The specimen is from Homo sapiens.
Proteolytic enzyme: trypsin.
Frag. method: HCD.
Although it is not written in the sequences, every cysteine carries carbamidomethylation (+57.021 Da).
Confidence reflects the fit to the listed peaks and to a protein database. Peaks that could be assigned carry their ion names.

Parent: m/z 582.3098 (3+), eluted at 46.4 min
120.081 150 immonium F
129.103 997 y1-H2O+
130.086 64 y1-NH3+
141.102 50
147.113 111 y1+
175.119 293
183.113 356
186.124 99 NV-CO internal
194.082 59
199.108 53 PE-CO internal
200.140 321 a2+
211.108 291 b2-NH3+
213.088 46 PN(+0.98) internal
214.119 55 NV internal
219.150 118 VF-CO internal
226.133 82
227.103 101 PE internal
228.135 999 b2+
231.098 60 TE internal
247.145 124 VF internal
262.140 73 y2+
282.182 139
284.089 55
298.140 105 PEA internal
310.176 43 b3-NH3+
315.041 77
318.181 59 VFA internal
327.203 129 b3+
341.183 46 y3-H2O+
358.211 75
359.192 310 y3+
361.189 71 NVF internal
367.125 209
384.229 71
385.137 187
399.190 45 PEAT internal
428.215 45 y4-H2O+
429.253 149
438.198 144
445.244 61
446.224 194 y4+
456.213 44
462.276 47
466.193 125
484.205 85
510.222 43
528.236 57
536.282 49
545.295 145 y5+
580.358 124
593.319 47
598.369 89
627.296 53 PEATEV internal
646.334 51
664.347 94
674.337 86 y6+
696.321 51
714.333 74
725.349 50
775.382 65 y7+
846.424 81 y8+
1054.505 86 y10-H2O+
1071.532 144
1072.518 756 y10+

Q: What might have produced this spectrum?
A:
  LNVFAKPEATEVSPN(+0.98)K (firm)

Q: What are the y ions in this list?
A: y1, y2, y3, y4, y5, y6, y7, y8 and y10.

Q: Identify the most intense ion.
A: Identity of m/z 228.135: b2+ - the first 2 residues (LN), charge 1+.

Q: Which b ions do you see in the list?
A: b2 and b3.